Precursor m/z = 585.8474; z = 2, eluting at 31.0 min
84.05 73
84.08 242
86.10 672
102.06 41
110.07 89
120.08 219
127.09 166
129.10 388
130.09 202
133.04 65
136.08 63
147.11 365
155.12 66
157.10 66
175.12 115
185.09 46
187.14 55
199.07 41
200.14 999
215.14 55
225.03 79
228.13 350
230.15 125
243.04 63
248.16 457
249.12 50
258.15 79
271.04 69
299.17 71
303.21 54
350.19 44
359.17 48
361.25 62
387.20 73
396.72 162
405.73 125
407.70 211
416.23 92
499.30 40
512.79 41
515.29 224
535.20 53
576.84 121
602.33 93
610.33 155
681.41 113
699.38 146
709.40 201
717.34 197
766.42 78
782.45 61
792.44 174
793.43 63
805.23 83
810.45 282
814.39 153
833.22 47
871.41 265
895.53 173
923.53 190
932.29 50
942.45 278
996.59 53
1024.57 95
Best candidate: [Carbamidomethyl]-RPELGVTLTK, probability 30% / RPE[Carbamidomethyl]LGVTLTK, probability 10%
Marked peaks (first sequence): immonium E-18 84.05 | immonium K-17 84.08 | immonium L/I 86.10 | immonium E 102.06 | y(1)-18 129.10 | y(1)-17 130.09 | y(1) 147.11 | y(2)-18 230.15 | y(2) 248.16 | y(3) 361.25 | b(7)-18^2 396.72 | b(7)^2 405.73 | b(9)^2 512.79 | parent-18^2 576.84 | b(5) 610.33 | a(6) 681.41 | b(6) 709.40 | a(7) 782.45 | b(7)-18 792.44 | b(7) 810.45 | a(8) 895.53 | b(8) 923.53 | a(9) 996.59 | b(9) 1024.57

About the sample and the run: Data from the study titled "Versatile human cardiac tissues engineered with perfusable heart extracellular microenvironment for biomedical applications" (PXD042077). The biological material was derived from Sus scrofa domesticus. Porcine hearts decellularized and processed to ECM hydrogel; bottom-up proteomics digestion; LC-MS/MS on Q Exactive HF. Recorded for this sample: material: decellularized heart extracellular matrix hydrogel. Protease for the digest: trypsin. The measurements used Q Exactive HF as the mass spectrometer and HCD for fragmentation.